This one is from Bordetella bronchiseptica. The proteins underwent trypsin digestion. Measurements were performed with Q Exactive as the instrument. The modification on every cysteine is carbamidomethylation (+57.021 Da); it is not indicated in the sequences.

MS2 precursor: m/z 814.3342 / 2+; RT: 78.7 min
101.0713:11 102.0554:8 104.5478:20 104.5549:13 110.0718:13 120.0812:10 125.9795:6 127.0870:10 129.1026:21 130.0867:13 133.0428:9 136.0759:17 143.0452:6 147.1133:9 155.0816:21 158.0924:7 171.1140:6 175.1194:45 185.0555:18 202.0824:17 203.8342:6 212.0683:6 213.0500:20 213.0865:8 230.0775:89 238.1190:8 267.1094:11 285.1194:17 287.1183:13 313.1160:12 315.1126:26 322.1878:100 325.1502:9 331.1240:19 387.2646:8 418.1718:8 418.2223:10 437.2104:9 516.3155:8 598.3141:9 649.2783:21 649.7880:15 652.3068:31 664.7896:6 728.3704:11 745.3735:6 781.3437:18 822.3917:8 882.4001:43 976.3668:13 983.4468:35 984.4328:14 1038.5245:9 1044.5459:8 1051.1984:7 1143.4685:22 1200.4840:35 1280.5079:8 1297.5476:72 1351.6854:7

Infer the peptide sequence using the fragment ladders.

Precursor at m/z 814.3342 and 2+, hence neutral mass 1626.654 Da.

The y ions, taken from the C-terminus, build up from water plus a proton (19.018):
y1 175.1194: +156.1016 = R
y2 322.1878: +147.0684 = F
y3 437.2104: +115.0226 = D
y5 652.3068: +215.0964 = a gap that may be N + T, or Q + S (this step gives no order)
y6 781.3437: +129.0369 = E
y7 882.4001: +101.0564 = T
y8 983.4468: +101.0467 = T
y9 1143.4685: +160.0217 = C(+57.02)
y10 1200.4840: +57.0155 = G
y11 1297.5476: +97.0636 = P
Last y ion to whole peptide (MH+): 330.11 = an unresolved gap

b series, reading in from the N-terminus, initial value a proton (1.007):
b2 230.0775: +229.0702 = a gap that may be D + N (this step gives no order)
b3 331.1240: +101.0465 = T
b(n) 976.3668: +645.2428 = an unresolved gap

Combined: {229.0702}TPGCTTE{215.0964}DFR. These steps give only the mass of each gap.

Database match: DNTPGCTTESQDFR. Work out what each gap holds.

- DN: calculated 229.070, observed 229.0702
- SQ: calculated 215.091, observed 215.0964
Peptide mass: 1626.658 Da (calculated).

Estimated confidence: very high, 99%
Ions assigned: y2 (322.1878), b2 (230.0775), y11 (1297.5476), y1 (175.1194), y7 (882.4001), y10 (1200.4840), y8 (983.4468), y5 (652.3068), PGC internal (315.1126), y9 (1143.4685), y11(2+) (649.2783), PG internal (155.0816), b2-NH3 (213.0500), b3 (331.1240), y6 (781.3437), a2 (202.0824), b9 (976.3668), b3-H2O (313.1160), Imm-Q (101.0713), Imm-F (120.0812), PG-CO internal (127.0870), y3 (437.2104), Imm-C(cam) (133.0428), y11-NH3 (1280.5079), Imm-E (102.0554), y1-NH3 (158.0924), b2-H2O (212.0683)